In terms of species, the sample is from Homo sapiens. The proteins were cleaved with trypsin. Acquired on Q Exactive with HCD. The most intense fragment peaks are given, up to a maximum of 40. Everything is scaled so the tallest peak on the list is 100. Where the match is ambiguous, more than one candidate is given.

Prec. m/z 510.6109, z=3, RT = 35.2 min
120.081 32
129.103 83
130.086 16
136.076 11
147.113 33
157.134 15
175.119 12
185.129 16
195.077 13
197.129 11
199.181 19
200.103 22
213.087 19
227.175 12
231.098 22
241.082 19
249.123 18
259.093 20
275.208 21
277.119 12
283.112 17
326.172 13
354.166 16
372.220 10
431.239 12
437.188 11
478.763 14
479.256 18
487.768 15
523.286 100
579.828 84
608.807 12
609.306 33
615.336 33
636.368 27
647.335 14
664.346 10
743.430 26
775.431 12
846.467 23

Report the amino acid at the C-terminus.
K, lysine.

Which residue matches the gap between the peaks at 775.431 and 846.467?
The separation is 71.036, consistent with alanine (A) at residue mass 71.037.

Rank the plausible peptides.
EEILAQAKENEKK 99%

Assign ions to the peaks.
129.103	y1-H2O
130.086	y1-NH3
147.113	y1
157.134	int(LA-CO)
185.129	int(LA)
199.181	int(IL-CO)
200.103	int(AQ)
227.175	int(IL)
231.098	a2
241.082	b2-H2O
259.093	b2
275.208	y2
354.166	b3-H2O
478.763	y8-H2O(2+)
479.256	y8-NH3(2+)
487.768	y8(2+)
523.286	y9(2+)
579.828	y10(2+)
636.368	y11(2+)
647.335	y5
775.431	y6
846.467	y7

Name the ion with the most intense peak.
Peak at m/z 523.286, assigned y9(2+): the last 9 residues (AQAKENEKK), charge 2+.

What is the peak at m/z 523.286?
The ion observed at m/z 523.286 is y9(2+). It represents the last 9 residues (AQAKENEKK), charge 2+.

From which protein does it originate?
Myosin-9 (MYH9, P35579), residues 1662 to 1674.

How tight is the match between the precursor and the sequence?
+0.8 ppm, based on a calculated m/z of 510.6105.